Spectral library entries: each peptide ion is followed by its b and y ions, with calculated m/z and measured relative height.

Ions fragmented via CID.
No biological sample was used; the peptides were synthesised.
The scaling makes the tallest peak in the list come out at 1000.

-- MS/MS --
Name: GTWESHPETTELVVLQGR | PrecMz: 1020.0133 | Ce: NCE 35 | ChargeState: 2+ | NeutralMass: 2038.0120
mz  Intensity  Annotation
473.283  40  y4
572.352  60  y5
671.420  70  y6
698.289  170  b6
739.902  60  y13 2+
783.418  40  y14 2+
784.504  50  y7
795.342  10  b7
840.417  20  b15 2+
847.939  20  y15 2+
913.547  30  y8
924.385  30  b8
932.957  30  b17 2+
940.979  160  y16 2+
991.503  30  y17 2+
1014.594  10  y9
1115.642  50  y10
1126.480  10  b10
1244.684  40  y11
1255.523  20  b11
1341.737  1000  y12
1368.607  20  b12
1467.675  60  b13
1478.796  50  y13
1565.828  40  y14
1566.743  60  b14
1679.828  20  b15
1807.886  10  b16

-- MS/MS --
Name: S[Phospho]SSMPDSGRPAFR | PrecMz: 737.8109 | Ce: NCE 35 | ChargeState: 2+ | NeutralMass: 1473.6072
mz  Intensity  Annotation
322.187  10  y2
395.720  880  y7 2+
473.110  50  b4
490.277  270  y4
493.176  40  b9 2+
501.759  600  y9 2+
541.702  40  b10 2+
567.280  260  y10 2+
570.163  30  b5
610.796  470  y11 2+
654.312  1000  y12 2+
685.190  40  b6
703.400  50  y6
772.222  10  b7
790.432  200  y7
829.243  20  b8
905.459  20  y8
985.344  140  b9
1002.512  10  y9
1082.397  20  b10
1220.584  10  y11
1300.503  60  b12

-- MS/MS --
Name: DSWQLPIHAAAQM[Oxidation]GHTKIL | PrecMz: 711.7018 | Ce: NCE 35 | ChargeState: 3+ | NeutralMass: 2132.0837
mz  Intensity  Annotation
245.186  40  y2
373.281  30  y3
389.146  50  b3
472.255  10  y8 2+
474.329  50  y4
507.774  20  y9 2+
517.204  180  b4
524.764  20  b9 2+
543.292  30  y10 2+
560.283  40  b10 2+
578.811  70  y11 2+
595.801  110  b11 2+
611.388  60  y5
630.288  450  b5
647.340  150  y12 2+
659.831  60  b12 2+
668.409  680  y6
703.882  50  y13 2+
727.341  30  b6
733.348  20  b13 2+
752.409  1000  y14 2+
761.859  20  b14 2+
808.951  810  y15 2+
815.444  30  y7
830.388  90  b15 2+
840.425  80  b7
872.980  530  y16 2+
880.912  60  b16 2+
943.503  30  y8
944.960  380  b17 2+
966.020  140  y17 2+
977.484  20  b8
1001.502  100  b18 2+
1009.536  10  y18 2+
1014.540  30  y9
1085.577  10  y10
1119.558  20  b10
1156.614  20  y11